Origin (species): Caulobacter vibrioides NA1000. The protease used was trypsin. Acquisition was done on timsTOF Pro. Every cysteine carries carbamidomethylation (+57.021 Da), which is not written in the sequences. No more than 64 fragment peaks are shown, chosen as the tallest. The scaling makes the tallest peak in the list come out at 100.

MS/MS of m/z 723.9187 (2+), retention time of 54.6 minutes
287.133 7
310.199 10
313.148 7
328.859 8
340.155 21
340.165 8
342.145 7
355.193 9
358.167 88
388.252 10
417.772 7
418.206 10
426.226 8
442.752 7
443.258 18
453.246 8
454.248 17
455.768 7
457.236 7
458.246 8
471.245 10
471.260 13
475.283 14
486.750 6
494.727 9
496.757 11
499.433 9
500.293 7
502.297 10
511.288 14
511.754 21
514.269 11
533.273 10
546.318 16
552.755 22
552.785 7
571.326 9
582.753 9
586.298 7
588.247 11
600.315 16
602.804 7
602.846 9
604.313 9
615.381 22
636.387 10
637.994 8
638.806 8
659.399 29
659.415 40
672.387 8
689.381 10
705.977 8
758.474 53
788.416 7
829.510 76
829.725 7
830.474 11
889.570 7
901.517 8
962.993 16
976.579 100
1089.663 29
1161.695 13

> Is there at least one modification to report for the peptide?
No, there is none to report.

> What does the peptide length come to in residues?
Its length is 15 residues.

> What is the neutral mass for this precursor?
1445.823 Da, the result of (m/z minus 1.00728) times 2.

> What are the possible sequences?
- SAQALFAVIASGAIK, probability 99%

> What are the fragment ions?
mz,ion
287.133,b(3)
340.165,b(4)-H2O
358.167,b(4)
388.252,y(4)
443.258,a(5)
453.246,b(5)-H2O
471.260,b(5)
475.283,y(5)
546.318,y(6)
600.315,b(6)-H2O
659.415,y(7)
758.474,y(8)
788.416,b(8)
829.510,y(9)
901.517,b(9)
976.579,y(10)
1089.663,y(11)